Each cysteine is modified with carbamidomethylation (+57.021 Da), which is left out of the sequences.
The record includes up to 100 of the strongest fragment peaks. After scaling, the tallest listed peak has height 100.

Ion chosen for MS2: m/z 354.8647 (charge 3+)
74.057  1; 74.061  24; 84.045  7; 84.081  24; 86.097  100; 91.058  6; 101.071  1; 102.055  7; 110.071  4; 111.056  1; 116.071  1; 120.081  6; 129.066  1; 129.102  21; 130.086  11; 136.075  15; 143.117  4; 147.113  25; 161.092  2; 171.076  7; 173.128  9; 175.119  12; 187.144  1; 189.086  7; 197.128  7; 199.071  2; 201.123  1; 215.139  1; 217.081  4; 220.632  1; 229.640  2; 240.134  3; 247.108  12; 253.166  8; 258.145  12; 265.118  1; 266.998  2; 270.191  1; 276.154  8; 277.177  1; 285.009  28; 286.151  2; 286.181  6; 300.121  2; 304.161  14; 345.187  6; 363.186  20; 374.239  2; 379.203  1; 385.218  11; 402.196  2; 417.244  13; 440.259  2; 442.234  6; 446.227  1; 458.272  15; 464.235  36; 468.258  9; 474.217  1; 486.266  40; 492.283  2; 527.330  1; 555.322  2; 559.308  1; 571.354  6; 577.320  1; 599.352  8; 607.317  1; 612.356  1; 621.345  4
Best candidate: LRDTLTSEK
ID confidence: 0.99
Molecular formula: C44H79N13O17
Monoisotopic mass: 1061.5717 Da
Precursor mass error: +0.5 ppm
Bonds covered: 7 of 8
Taxon: Mus musculus
Observed mass: 1061.572 Da
Assignments:
74.061	y1++
84.045	imm E-H2O
84.081	imm K-NH3
86.097	imm L/I
102.055	imm E
129.102	y1-H2O
130.086	y1-NH3
147.113	y1
161.092	TS-CO internal
171.076	TS-H2O internal
187.144	TL-CO internal
189.086	TS internal
197.128	TL-H2O internal
199.071	DT-H2O internal
215.139	TL internal
217.081	DT internal
253.166	b2-NH3
258.145	y2-H2O
270.191	b2
276.154	y2
363.186	y3
385.218	b3
446.227	y4-H2O
458.272	a4
464.235	y4
468.258	b4-H2O
486.266	b4
559.308	y5-H2O
571.354	a5
577.320	y5
599.352	b5

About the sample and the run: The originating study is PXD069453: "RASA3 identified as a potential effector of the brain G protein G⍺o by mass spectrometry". In terms of species, the sample is from Mus musculus. Conditions of this sample: material: whole brain lysate immunoprecipitate; treatment: control IgG IP; extract: gel plug in-gel tryptic digest. The proteins underwent trypsin digestion. MS/MS acquired on Q Exactive Plus.